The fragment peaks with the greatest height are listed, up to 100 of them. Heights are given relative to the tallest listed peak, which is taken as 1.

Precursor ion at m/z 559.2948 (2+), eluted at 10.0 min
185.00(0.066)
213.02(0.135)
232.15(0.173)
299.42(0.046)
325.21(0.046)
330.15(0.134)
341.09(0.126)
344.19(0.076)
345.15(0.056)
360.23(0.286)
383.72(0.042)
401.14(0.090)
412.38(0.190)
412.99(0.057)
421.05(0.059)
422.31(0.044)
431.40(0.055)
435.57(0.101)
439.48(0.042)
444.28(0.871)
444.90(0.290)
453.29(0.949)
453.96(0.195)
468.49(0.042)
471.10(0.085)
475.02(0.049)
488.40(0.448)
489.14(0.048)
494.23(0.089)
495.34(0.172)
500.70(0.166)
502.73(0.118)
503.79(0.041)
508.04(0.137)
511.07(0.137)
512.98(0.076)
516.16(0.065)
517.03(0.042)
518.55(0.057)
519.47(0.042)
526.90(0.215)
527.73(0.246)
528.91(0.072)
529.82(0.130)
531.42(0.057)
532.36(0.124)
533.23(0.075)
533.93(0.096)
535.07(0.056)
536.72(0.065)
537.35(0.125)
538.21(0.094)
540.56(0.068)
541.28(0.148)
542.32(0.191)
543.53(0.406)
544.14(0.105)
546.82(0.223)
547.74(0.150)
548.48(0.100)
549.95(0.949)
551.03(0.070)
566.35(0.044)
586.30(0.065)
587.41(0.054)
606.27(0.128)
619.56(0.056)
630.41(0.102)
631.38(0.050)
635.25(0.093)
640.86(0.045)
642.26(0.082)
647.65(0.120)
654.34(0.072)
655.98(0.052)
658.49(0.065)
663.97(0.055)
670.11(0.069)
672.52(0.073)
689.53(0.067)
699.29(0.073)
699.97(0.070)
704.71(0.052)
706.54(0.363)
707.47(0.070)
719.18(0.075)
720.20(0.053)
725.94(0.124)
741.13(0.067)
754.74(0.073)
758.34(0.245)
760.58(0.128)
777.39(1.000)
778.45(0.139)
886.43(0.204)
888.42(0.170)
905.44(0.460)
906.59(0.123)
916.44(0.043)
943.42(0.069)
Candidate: LVQAM[Oxidation]AQQGR
Confidence in the match: near certain
Also possible: none in contention
Chemical formula: C45H80N16O15S | Theoretical neutral mass: 1116.5710 Da | Error: +3.6 ppm | Explained intensity: 44% | Cleavages seen: 8 of 9 | Residues whose order the peaks leave open: M5-A6
Fragment ions: 232.15: y(2) | 360.23: y(3) | 412.38: b(4) | 453.29: y(8)²⁺ | 488.40: y(4) | 502.73: y(9)²⁺ | 541.28: b(5)-H2O | 542.32: b(5)-NH3 or y(5)-NH3 | 549.95: precursor-H2O²⁺ | 630.41: b(6) | 631.38: b(6)+i | 706.54: y(6) | 707.47: y(6)+i | 758.34: b(7) | 777.39: y(7) | 778.45: y(7)+i | 886.43: b(8) | 888.42: y(8)-NH3 | 905.44: y(8) | 906.59: y(8)+i | 943.42: b(9)

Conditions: Sample conditions: organism: Thraustochytrium sp; strain: ATCC 26185; material: cells; treatment: NaCl 0 g/L. The protein sample was treated with trypsin for digestion. Fragmentation | CID. Fragment tolerance: 0.5 m/z.